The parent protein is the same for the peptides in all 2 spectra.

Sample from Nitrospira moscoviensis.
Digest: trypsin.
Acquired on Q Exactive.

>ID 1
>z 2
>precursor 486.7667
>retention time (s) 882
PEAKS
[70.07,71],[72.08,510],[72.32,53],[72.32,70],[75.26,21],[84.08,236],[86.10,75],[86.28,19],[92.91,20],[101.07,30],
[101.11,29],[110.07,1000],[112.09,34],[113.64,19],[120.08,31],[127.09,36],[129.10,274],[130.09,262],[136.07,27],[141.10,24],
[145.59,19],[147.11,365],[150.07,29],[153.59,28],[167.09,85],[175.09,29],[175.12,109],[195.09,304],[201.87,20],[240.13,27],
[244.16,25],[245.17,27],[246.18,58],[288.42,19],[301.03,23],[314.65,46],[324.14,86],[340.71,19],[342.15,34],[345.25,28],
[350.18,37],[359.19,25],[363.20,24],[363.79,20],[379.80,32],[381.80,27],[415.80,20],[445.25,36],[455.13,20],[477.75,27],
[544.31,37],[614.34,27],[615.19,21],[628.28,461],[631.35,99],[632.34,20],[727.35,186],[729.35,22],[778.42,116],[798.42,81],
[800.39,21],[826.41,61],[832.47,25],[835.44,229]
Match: AMRPGDVVK
Confidence: 95%
Next best: none close
Fragment ions: 70.07 -> Imm-P, 72.08 -> Imm-V, 84.08 -> Imm-K-NH3, 101.11 -> Imm-K, 112.09 -> Imm-R-NH3, 129.10 -> y1-H2O, 130.09 -> y1-NH3, 147.11 -> y1, 175.09 -> a2, 246.18 -> y2, 314.65 -> b6++, 345.25 -> y3, 359.19 -> b3, 614.34 -> y6, 628.28 -> b6, 727.35 -> b7, 826.41 -> b8
Another precursor seems to contribute: HGFSVAQAR (2+, m/z 486.75): 175.12 -> y1, 195.09 -> b2, 342.15 -> b3, 445.25 -> y4, 544.31 -> y5, 631.35 -> y6, 778.42 -> y7, 835.44 -> y8

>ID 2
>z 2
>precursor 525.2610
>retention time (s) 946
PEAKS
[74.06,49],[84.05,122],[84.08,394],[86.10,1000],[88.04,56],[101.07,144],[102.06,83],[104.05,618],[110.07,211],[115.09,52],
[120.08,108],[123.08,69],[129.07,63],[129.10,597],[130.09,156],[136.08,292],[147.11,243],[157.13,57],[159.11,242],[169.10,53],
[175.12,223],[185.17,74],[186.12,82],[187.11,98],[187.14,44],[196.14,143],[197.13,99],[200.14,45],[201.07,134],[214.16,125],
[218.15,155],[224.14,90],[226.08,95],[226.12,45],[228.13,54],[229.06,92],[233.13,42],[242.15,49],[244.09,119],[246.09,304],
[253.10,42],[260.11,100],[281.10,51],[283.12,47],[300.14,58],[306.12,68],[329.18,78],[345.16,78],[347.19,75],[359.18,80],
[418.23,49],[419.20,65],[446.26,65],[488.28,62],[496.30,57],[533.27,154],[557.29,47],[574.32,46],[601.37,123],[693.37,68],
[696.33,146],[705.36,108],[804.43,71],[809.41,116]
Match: MNVMQVEAK
Confidence: 99%
Next best: none close
Fragment ions: 84.05 -> Imm-E-H2O, 84.08 -> Imm-K-NH3, 101.07 -> Imm-Q, 102.06 -> Imm-E, 104.05 -> Imm-M, 129.10 -> y1-H2O, 130.09 -> y1-NH3, 147.11 -> y1, 200.14 -> y2-H2O, 218.15 -> y2, 229.06 -> b2-NH3, 246.09 -> b2, 329.18 -> y3-H2O, 345.16 -> b3, 347.19 -> y3, 359.18 -> int VMQ, 557.29 -> y5-NH3, 574.32 -> y5, 705.36 -> y6, 804.43 -> y7

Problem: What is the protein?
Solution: Probable cytosol aminopeptidase (pepA, A0A0K2G6Y2).

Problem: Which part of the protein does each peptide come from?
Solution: MNVMQVEAK (1-9), AMRPGDVVK (331-339).

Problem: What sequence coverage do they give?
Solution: Coverage = 18/502 residues = 4%.